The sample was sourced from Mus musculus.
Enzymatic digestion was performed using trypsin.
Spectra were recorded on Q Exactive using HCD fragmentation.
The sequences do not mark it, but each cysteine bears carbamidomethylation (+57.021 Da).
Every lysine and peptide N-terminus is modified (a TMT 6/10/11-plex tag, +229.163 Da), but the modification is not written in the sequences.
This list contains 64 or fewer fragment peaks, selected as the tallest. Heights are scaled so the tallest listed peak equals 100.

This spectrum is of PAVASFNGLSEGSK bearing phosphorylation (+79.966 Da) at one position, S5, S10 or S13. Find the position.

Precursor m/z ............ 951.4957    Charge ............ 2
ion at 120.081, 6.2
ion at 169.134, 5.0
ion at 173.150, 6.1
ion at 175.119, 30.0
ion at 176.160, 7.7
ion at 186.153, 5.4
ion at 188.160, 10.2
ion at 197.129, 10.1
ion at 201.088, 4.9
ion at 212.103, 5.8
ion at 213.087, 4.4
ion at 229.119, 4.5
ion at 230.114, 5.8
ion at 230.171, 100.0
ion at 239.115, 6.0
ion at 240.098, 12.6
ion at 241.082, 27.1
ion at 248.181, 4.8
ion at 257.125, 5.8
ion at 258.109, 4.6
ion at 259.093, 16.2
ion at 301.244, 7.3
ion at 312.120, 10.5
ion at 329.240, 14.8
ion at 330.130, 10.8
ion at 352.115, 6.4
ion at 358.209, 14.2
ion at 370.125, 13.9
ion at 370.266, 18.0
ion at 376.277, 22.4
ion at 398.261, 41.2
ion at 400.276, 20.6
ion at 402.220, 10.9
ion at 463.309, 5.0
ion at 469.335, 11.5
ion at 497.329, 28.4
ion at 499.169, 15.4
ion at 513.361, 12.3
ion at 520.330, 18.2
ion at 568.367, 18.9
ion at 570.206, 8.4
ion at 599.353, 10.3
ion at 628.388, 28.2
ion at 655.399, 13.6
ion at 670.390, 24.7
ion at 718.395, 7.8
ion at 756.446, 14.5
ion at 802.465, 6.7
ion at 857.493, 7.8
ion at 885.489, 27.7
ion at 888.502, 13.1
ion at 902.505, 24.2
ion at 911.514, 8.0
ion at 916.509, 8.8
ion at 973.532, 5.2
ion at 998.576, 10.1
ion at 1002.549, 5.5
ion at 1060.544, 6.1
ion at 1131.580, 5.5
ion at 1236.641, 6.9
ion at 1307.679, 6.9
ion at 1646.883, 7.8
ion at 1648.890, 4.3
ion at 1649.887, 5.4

Looking at y2+ at 463.309 and y3+ at 520.330, the match is with S10, not with S13. The evidence from b5+ at 655.399, b6+ at 802.465 and b7+ at 916.509 fits S10 and not S5. The modification resides on S10; written in full, PAVASFNGLS(+79.97)EGSK.

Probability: 99%
Fragment assignments:
120.081: Imm-F
230.171: intact tag
370.266: a2+
376.277: y1+
398.261: b2+
463.309: y2+
469.335: a3+
497.329: b3+
520.330: y3+
568.367: b4+
655.399: b5+
718.395: y5-H3PO4+
802.465: b6+
888.502: y7-H3PO4+
902.505: precursor-H3PO4++
916.509: b7+
973.532: b8+
1002.549: y8-H3PO4+
1236.641: y10-H3PO4+
1307.679: y11-H3PO4+